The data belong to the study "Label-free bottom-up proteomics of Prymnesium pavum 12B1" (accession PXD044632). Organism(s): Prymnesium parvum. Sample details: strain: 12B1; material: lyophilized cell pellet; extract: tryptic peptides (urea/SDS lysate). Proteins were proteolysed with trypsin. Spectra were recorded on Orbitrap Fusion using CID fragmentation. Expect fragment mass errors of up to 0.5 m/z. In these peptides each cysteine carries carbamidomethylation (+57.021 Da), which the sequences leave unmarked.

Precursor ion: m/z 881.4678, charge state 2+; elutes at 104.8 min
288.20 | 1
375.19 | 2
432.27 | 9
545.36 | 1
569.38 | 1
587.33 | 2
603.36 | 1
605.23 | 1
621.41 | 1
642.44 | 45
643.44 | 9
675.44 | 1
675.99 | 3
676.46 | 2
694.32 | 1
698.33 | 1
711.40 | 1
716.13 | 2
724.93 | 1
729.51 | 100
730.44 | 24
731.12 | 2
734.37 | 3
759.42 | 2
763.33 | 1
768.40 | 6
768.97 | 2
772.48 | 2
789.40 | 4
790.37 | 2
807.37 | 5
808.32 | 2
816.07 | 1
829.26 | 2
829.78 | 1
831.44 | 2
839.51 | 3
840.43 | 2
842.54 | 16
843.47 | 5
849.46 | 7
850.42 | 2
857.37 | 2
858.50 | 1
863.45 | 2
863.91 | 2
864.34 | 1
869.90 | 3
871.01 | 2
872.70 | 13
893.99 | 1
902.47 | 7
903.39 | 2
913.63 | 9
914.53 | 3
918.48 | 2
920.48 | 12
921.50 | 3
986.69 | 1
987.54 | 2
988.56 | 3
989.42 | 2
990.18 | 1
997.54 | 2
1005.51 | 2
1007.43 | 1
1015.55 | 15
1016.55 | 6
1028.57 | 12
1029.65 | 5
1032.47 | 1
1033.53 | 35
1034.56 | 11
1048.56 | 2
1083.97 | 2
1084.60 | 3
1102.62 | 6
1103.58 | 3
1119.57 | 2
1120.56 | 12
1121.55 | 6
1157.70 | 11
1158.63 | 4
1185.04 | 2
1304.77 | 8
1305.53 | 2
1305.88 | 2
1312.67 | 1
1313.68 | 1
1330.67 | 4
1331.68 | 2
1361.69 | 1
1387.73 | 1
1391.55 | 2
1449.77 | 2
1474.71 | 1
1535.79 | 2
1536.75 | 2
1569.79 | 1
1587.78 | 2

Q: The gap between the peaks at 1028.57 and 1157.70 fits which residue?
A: Gap of 129.13 observed, consistent with residue mass 129.04 for glutamate (E).

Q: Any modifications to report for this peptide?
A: The answer is no.

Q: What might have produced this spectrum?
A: LLSGSFEDAISPIGSIR - 99%

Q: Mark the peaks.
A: 729.51 [y7], 642.44 [y6], 1033.53 [b10], 730.44 [y7+i], 842.54 [y8], 1015.55 [b10-18], 872.70 [precursor-18(2+)], 1120.56 [b11], 920.48 [b9], 1028.57 [y10], 1034.56 [b10+i], 1157.70 [y11], 432.27 [y4], 643.44 [y6+i], 913.63 [y9], 1304.77 [y12], 902.47 [b9-18], 849.46 [b8], 768.40 [y15(2+)], 1102.62 [b11-18], 1121.55 [b11+i], 1029.65 [y10+i], 843.47 [y8+i], 1158.63 [y11+i], 1330.67 [b13], 914.53 [y9+i], 734.37 [b7], 921.50 [b9+i], 587.33 [b6-18], 1331.68 [b13+i], 831.44 [b8-18], 903.39 [b9-18+i], 850.42 [b8+i]

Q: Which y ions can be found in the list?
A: y4, y6, y7, y8, y9, y10, y11, y12 and y15.